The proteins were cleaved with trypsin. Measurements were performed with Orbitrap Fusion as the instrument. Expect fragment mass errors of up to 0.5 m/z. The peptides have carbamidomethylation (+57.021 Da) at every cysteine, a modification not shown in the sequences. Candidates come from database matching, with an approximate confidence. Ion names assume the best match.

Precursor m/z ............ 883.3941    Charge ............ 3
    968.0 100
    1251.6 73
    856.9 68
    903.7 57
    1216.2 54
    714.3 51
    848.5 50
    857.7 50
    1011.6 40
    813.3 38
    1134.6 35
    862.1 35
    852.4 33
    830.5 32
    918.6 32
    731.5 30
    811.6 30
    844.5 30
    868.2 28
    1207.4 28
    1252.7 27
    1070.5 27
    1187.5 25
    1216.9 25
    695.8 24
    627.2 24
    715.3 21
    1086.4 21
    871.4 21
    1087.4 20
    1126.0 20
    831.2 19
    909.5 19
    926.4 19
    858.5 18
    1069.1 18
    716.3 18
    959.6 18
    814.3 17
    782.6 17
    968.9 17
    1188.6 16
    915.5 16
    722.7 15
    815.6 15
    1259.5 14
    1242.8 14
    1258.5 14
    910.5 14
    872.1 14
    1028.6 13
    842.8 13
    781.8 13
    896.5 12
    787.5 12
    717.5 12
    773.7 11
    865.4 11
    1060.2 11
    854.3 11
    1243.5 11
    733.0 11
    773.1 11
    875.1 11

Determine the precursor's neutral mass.
Result 2647.160 Da; calc: (m/z − 1.00728) × 3.

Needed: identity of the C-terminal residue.
K, lysine.

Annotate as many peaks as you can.
627.2 y(5), 714.3 y(6), 813.3 y(7), 926.4 y(8), 1187.5 y(10), 1258.5 y(11), 903.7 y(16)++, 1259.5 b(12), 731.5 b(14)++, 781.8 b(15)++, 862.1 b(16)++, 918.6 b(17)++, 968.0 b(18)++, 1011.6 b(19)++, 1069.1 b(20)++, 1134.6 b(21)++, 1216.2 b(22)++, 1251.6 b(23)++, 695.8 b(13)++ or y(12)++, 909.5 b(17)-H2O++ or y(8)-NH3, 1086.4 y(9) or b(10)-NH3, 715.3 y(6) 13C, 814.3 y(7) 13C, 1188.6 y(10) 13C

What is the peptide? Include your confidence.
GEYGQLHGTCVGMATCIVSDMYAK
Chance of being right: 99%